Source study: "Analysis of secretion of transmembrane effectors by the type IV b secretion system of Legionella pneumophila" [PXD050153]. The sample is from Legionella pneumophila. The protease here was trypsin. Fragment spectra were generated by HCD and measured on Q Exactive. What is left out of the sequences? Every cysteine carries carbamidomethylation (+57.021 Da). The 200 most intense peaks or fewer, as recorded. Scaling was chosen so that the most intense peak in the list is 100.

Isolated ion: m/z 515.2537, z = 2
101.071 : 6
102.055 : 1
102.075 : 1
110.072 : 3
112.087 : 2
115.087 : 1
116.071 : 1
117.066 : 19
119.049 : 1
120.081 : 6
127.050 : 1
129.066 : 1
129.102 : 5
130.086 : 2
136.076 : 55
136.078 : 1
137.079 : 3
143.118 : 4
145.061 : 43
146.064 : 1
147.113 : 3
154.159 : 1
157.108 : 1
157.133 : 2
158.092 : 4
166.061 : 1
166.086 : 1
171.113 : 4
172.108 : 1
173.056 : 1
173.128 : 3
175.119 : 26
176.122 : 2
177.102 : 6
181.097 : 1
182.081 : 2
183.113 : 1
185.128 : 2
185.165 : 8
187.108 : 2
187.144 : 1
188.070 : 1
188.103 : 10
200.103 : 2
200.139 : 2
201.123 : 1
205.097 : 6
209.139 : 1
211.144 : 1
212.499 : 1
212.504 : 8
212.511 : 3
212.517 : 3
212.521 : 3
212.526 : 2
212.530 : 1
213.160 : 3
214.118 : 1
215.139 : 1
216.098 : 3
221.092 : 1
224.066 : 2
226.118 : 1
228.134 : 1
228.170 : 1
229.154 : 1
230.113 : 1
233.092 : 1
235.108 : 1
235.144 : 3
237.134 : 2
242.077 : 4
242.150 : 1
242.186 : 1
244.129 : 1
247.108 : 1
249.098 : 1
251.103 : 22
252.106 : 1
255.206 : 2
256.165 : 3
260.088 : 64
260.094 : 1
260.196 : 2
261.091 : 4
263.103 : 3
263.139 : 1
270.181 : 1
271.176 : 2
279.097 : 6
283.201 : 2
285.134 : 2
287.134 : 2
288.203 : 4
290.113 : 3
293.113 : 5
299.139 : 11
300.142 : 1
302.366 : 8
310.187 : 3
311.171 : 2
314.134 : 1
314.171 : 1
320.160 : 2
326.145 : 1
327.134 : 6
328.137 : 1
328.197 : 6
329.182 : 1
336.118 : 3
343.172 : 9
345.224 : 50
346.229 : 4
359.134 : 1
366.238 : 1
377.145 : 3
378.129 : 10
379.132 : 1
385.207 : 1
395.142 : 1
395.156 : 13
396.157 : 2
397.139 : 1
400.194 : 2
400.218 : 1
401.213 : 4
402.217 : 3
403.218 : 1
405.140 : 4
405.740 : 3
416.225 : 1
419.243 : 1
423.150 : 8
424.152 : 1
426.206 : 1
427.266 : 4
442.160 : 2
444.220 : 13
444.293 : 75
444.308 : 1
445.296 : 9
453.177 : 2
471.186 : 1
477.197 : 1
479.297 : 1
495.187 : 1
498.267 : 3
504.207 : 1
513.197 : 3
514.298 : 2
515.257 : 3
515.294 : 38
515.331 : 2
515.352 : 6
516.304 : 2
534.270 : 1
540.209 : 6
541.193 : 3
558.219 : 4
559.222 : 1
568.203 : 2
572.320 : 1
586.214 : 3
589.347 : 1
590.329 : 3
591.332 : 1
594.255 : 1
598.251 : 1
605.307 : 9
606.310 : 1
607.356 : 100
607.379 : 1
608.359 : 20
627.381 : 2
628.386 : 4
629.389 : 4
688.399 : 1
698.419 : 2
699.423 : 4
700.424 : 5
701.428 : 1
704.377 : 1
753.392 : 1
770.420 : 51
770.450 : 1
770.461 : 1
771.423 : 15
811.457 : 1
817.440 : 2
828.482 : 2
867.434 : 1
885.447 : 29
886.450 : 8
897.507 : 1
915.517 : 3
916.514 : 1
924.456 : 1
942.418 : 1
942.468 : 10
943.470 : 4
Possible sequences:
* SGDYYVGLR: 99%
Modified residues: none
Cleavages seen: 8 of 8
Order taken from the database: none
Fragment matches:
y1: 175.119
y2: 288.203
y3: 345.224
y4: 444.293
y5: 607.356
y6: 770.420
y7: 885.447
y8: 942.468
b2: 145.061
b3: 260.088
b4: 423.150
b5: 586.214
y1-H2O: 157.108
y1-NH3: 158.092
y2-NH3: 271.176
y3-NH3: 328.197
y4-NH3: 427.266
y5-NH3: 590.329
y6-NH3: 753.392
y7-H2O: 867.434
y8-H2O: 924.456
b2-H2O: 127.050
b3-H2O: 242.077
b4-H2O: 405.140
b5-H2O: 568.203
a2: 117.066
a4: 395.156
a5: 558.219
precursor^2: 515.257
internal GL-CO: 143.118
internal GL: 171.113
internal GD: 173.056
internal YV-CO: 235.144
internal DY-CO: 251.103
internal YV: 263.139
internal VGL: 270.181
internal DY: 279.097
internal YY-CO: 299.139
internal YVG: 320.160
internal YY: 327.134
internal GDY: 336.118
internal YYV: 426.206
internal DYY: 442.160
imm. R-NH3: 112.087
imm. Y: 136.076
imm. Y+i: 137.079
b2+i: 146.064
y1+i: 176.122
internal DY-CO+i: 252.106
b3+i: 261.091
internal YY-CO+i: 300.142
internal YY+i: 328.137
y3+i: 346.229
a4+i: 396.157
b4+i: 424.152
y4+i: 445.296
a5+i: 559.222
y5-NH3+i: 591.332
y5+i: 608.359
y6+i: 771.423
y7+i: 886.450
y8+i: 943.470